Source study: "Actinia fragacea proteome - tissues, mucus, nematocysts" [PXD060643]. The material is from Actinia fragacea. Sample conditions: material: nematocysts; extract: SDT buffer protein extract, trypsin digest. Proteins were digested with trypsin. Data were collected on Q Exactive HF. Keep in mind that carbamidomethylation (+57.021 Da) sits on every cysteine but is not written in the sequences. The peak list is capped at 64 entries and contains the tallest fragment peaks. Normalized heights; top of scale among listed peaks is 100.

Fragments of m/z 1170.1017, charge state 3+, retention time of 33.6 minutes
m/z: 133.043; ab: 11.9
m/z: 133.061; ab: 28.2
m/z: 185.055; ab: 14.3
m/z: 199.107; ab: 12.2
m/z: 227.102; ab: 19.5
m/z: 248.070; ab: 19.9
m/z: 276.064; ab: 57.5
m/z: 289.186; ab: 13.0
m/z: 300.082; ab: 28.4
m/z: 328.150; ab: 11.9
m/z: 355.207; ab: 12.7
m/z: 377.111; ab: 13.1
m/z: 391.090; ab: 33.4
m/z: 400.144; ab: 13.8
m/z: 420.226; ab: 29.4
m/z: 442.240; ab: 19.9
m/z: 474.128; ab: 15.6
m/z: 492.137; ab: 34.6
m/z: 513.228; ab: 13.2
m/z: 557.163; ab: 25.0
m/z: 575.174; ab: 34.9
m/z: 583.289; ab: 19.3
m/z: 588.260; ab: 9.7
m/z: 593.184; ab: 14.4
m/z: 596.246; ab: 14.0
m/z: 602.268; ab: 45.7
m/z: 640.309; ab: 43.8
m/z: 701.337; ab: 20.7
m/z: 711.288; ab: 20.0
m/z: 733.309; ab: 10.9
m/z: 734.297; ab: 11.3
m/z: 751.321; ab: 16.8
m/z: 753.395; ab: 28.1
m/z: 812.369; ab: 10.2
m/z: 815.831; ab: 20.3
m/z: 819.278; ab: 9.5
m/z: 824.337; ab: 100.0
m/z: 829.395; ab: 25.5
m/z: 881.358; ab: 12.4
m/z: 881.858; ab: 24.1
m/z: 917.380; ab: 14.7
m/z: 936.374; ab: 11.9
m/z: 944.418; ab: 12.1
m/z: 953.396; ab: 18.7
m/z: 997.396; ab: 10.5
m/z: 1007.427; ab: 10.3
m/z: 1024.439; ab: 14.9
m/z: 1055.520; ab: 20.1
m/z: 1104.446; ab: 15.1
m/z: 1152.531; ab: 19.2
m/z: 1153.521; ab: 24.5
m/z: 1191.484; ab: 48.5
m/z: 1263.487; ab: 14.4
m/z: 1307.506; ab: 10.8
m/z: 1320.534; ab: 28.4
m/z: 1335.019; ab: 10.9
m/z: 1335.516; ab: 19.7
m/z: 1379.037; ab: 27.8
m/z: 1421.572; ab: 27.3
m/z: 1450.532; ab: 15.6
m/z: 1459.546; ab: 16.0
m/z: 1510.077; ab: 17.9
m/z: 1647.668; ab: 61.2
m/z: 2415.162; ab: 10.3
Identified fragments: 824.337 is y14^2+; 1647.668 is y14; 276.064 is b2; 1191.484 is y10; 602.268 is y5; 575.174 is b5-H2O; 492.137 is b4; 391.090 is b3; 1320.534 is y11; 1421.572 is y12; 829.395 is y7; 881.858 is y15^2+ isotope; 701.337 is y6; 815.831 is y14-NH3^2+; 711.288 is y12^2+; 248.070 is a2; 442.240 is y4; 1335.516 is y24^2+ isotope; 227.102 is PE internal; 474.128 is b4-H2O; 1104.446 is y9; 593.184 is b5; 596.246 is y10^2+; 377.111 is CDT internal; 355.207 is y3; 881.358 is y15^2+; 199.107 is PE-CO internal; 944.418 is y8; 133.043 is immonium C(cam); 328.150 is PET internal; 1335.019 is y24^2+; 812.369 is y7-NH3
Proposed peptide: DCDTTCSGSGCDLSCANPETESCDQVCSHAK (confidence 99%)
PTMs: only the fixed ones
Theoretical neutral mass: 3507.2684 Da
Precursor error: +4.2 ppm
Share of listed intensity explained: 59%
Backbone bonds with an ion: 17 of 30
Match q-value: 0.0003
Observed mass: 3507.283 Da
Order not shown by the fragments: D1-C2, C6-S7, G8-A16, P18-E19, H29-K31